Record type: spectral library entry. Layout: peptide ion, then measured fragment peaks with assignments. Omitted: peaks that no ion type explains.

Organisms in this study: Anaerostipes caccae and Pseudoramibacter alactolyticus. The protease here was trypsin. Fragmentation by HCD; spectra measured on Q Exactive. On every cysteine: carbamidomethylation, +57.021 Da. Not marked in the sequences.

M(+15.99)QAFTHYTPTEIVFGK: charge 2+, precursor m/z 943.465
351.205 -- 100 y3
911.468 -- 73 prec-CH4SO++
204.134 -- 73 y2
1291.661 -- 56 y11
450.273 -- 55 y4
895.373 -- 45 b7
890.498 -- 42 y8
991.543 -- 41 y9
276.101 -- 40 b2
653.282 -- 39 b11-H2O++
996.425 -- 38 b8
1436.646 -- 34 b12
1324.572 -- 34 b11 iso1
662.289 -- 32 b11++
347.140 -- 31 b3
1323.569 -- 28 b11
328.151 -- 23 internal PTE
136.076 -- 18 immonium Y
ID confidence: near certain

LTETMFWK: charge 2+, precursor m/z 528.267
86.097 -- 100 immonium L/I
187.144 -- 24 a2
333.192 -- 20 y2
841.393 -- 15 y6
120.081 -- 14 immonium F
942.439 -- 13 y7
215.139 -- 12 b2
712.346 -- 12 y5
480.261 -- 10 y3
129.103 -- 9 y1-H2O
197.129 -- 9 b2-H2O
147.113 -- 8 y1
84.081 -- 7 immonium K-NH3
231.098 -- 6 internal TE
159.092 -- 5 immonium W
130.086 -- 5 y1-NH3
611.301 -- 5 y4
74.061 -- 5 immonium T
213.087 -- 4 internal TE-H2O
823.375 -- 4 y6-H2O
362.137 -- 4 internal ETM
203.103 -- 4 internal TE-CO
102.055 -- 4 immonium E
104.053 -- 4 immonium M
233.096 -- 3 internal TM
344.128 -- 3 internal ETM-H2O
334.155 -- 3 internal FW
380.164 -- 3 internal TMF
332.145 -- 2 internal TET
306.160 -- 2 internal FW-CO
509.208 -- 2 internal ETMF
84.045 -- 2 immonium E-H2O
316.166 -- 2 y2-NH3
326.171 -- 2 b3-H2O
314.134 -- 2 internal TET-H2O
924.428 -- 2 y7-H2O
279.118 -- 1 internal MF
315.181 -- 1 y2-H2O
ID confidence: near certain

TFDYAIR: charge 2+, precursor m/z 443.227
221.129 -- 100 a2
637.331 -- 59 y5
86.097 -- 43 immonium L/I
522.304 -- 33 y4
120.081 -- 32 immonium F
74.061 -- 25 a1
175.119 -- 16 y1
359.242 -- 8 y3
784.401 -- 8 y6
136.076 -- 8 immonium Y
249.124 -- 7 b2
157.134 -- 6 internal AI-CO
350.135 -- 6 internal DYA
271.176 -- 4 y2-NH3
279.098 -- 4 internal DY
620.305 -- 3 y5-NH3
112.087 -- 3 immonium R-NH3
263.102 -- 3 internal FD
185.129 -- 2 internal AI
158.094 -- 2 y1-NH3
ID confidence: near certain